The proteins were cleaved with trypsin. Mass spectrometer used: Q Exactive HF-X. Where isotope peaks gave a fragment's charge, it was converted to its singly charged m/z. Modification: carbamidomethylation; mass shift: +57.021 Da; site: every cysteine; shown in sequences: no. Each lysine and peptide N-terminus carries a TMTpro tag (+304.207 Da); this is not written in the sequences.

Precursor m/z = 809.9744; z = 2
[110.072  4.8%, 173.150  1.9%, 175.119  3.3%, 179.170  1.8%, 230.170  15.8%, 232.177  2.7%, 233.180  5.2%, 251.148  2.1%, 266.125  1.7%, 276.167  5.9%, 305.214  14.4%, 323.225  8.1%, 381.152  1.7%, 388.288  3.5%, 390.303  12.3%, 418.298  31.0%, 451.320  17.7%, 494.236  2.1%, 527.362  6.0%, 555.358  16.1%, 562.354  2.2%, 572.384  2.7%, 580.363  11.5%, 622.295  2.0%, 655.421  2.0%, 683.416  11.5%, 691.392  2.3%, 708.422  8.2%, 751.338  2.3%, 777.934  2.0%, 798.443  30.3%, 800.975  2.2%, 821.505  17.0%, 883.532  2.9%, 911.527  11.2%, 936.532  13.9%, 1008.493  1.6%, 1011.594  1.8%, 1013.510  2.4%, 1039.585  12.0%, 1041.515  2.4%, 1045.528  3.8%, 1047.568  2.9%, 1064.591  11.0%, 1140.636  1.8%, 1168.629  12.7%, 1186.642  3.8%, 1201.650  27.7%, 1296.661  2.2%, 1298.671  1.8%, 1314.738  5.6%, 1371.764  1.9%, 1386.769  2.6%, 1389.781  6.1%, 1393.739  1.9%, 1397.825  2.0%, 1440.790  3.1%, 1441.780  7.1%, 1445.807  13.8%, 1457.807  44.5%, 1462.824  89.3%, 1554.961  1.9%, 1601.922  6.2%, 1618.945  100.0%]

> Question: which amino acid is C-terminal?
K = lysine.

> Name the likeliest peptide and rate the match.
{"LHQDLQEK": 0.99}

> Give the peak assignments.
mz,ion
1618.945,parent
418.298,b1
798.443,b4
1201.650,y7
451.320,y1
821.505,y4
555.358,b2
305.214,whole tag
936.532,y5
1168.629,b7
390.303,a1
1039.585,b6
683.416,b3
580.363,y2
911.527,b5
1064.591,y6
708.422,y3
527.362,a2
110.072,immonium H
883.532,a5
1047.568,y6-NH3
691.392,y3-NH3
562.354,y2-H2O
800.975,parent-H2O^2
494.236,int. HQDL
655.421,a3
1011.594,a6
1140.636,a7
381.152,int. HQD
266.125,int. HQ

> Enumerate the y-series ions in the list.
y1, y2, y3, y4, y5, y6 and y7.

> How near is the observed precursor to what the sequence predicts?
+0.4 ppm, based on a calculated m/z of 809.9741.